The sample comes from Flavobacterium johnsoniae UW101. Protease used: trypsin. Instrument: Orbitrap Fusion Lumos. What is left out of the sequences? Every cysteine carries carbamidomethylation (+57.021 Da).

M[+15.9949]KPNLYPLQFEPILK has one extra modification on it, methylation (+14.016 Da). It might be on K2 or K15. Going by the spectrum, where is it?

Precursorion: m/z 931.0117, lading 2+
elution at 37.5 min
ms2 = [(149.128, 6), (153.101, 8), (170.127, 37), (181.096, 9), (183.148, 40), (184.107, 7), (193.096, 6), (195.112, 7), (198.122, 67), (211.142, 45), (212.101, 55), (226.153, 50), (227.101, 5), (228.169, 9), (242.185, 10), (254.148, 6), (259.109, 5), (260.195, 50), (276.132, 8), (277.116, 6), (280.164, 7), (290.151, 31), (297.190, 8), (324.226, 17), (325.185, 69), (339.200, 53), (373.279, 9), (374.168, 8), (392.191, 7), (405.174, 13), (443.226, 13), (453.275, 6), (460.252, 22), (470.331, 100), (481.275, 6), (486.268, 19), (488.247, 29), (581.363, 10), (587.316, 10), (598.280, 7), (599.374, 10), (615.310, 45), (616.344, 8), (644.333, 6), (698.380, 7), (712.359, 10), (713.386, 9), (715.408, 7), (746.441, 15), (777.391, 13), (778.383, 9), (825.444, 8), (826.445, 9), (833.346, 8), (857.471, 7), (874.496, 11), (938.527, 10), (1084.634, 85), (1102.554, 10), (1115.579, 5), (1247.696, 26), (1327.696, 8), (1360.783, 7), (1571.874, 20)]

It sits on K2: M[+15.9949]K[+14.0157]PNLYPLQFEPILK. The evidence from y2 at 260.195, y4 at 470.331 and y9 at 1084.634 fits K2 and not K15.

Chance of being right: 0.90
Marked peaks:
260.195: y2
373.279: y3
470.331: y4
599.374: y5
746.441: y6
874.496: y7
1084.634: y9
1247.696: y10
1360.783: y11
1571.874: y13
290.151: b2
777.391: b6
1115.579: b9
242.185: y2-H2O
581.363: y5-H2O
857.471: y7-NH3
226.153: b2-CH4SO
1327.696: b11-CH4SO
324.226: int. PIL
325.185: int. PNL
339.200: int. PLQ
374.168: int. FEP
405.174: int. QFE
486.268: int. PLQF
488.247: int. PNLY
615.310: int. PLQFE
698.380: int. PNLYPL
712.359: int. PLQFEP